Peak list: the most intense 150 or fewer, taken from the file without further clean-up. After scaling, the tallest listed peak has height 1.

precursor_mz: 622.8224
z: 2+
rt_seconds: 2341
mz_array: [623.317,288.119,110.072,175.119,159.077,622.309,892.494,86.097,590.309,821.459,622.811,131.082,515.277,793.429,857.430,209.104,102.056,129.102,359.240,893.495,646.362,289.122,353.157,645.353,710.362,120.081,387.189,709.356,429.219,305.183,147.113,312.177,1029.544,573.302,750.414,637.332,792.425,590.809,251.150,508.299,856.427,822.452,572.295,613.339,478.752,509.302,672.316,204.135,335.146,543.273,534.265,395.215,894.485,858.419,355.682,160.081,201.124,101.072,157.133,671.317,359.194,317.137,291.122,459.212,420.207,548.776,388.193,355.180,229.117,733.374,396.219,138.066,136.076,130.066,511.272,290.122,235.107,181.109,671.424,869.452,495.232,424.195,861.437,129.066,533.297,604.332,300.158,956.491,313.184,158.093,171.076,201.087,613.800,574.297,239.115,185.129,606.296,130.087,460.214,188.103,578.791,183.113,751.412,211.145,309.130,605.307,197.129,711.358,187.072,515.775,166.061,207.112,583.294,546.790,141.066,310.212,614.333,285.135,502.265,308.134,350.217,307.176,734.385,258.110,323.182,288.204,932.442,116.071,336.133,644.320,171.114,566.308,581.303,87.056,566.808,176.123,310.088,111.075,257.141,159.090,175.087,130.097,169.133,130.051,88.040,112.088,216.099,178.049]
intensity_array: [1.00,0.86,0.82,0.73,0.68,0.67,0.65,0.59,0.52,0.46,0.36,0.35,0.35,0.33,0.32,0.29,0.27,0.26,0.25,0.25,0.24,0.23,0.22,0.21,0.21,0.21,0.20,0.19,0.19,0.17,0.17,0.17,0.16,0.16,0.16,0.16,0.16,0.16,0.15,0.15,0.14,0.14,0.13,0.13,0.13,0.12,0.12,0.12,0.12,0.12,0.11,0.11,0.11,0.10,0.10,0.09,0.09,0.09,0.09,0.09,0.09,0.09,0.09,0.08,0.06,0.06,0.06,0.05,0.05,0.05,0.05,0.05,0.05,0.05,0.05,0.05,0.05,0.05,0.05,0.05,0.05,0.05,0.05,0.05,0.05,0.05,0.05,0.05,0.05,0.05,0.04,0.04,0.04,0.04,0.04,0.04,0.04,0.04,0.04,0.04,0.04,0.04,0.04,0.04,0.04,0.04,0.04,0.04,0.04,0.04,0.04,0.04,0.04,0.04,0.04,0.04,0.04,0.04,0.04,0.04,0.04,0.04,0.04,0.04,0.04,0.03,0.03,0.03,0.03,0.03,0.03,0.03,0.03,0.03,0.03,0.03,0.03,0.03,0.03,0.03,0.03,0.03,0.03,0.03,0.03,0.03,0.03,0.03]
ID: NTHAAIYDALR (99%)
Theoretical neutral mass: 1243.6309 Da
Precursor mass error: -0.6 ppm
Cleavages seen: 8 of 10
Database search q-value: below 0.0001
Protein: NADH:flavin oxidoreductase/NADH oxidase (Pden_1197, A1B1A8)
Species: Paracoccus denitrificans
Residues the ladder does not order: N1-T2, Y7-D8
Annotation:
immonium L/I: 86.097
a1: 87.056
immonium D: 88.040
immonium H: 110.072
immonium H iso1: 111.075
immonium R-NH3: 112.088
immonium Y: 136.076
y1-NH3: 158.093
y1: 175.119
y1 iso1: 176.123
a2: 188.103
b2: 216.099
b5-H2O++: 239.115
y2: 288.204
internal-DAL: 300.158
b3-H2O: 335.146
b3-NH3: 336.133
b3: 353.157
y3: 359.240
b4: 424.195
b5: 495.232
y9++: 515.277
y9++ iso1: 515.775
b6-H2O: 590.309
y5: 637.332
y6: 750.414
y6 iso1: 751.412
y7: 821.459
y8: 892.494
y8 iso1: 893.495
y9: 1029.544
Likely also present: SAEVFHLM[Oxidation]HR, charge 2, m/z 621.81; its peaks: b2 159.077, b3 288.119, y2 312.177, b4 387.189, y3 459.212, y4 572.295, b6 671.317, y5 709.356, y6 856.427

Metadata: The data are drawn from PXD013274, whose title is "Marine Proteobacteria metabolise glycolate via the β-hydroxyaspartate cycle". The sample material stems from Paracoccus denitrificans PD1222. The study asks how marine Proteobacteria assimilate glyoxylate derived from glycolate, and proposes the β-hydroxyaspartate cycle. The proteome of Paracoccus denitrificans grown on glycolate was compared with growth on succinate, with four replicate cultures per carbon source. Sample details: strain: PD1222; material: cells; time: mid-exponential phase; extract: SDS lysate, tryptic peptides (SP3). Cleavage enzyme: trypsin. Recorded on Q Exactive.